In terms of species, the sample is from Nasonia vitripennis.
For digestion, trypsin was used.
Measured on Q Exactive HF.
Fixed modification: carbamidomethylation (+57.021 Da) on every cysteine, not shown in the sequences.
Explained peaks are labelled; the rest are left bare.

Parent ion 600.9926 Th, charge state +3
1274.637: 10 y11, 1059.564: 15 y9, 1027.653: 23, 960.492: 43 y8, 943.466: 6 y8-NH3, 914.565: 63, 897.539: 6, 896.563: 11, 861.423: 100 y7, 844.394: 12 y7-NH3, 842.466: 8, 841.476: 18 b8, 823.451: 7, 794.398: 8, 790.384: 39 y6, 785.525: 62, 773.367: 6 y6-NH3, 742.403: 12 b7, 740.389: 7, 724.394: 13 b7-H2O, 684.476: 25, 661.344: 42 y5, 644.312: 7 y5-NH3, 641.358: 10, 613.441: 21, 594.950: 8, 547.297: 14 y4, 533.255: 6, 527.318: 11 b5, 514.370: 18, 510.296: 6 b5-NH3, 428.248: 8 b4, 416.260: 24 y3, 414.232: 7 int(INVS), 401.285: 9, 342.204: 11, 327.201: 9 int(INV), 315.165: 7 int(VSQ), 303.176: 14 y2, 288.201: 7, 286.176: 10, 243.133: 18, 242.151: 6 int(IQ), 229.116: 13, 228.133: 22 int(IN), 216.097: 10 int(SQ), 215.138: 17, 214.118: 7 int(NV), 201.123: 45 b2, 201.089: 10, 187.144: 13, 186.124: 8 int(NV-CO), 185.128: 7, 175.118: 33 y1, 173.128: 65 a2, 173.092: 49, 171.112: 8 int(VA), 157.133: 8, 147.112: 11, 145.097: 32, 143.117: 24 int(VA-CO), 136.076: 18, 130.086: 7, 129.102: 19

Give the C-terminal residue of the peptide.
Arginine (R).

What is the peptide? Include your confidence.
SIINVSQVVAENMIQR (confidence 99%)
Probable co-eluting peptide: TAIETAVLLLR, 2+, precursor 600.37. Ions: b2 173.09, b3 286.18, y2 288.20, y3 401.29, y4 514.37, y5 613.44, y6 684.48, y7 785.53, y8 914.57, y9 1027.65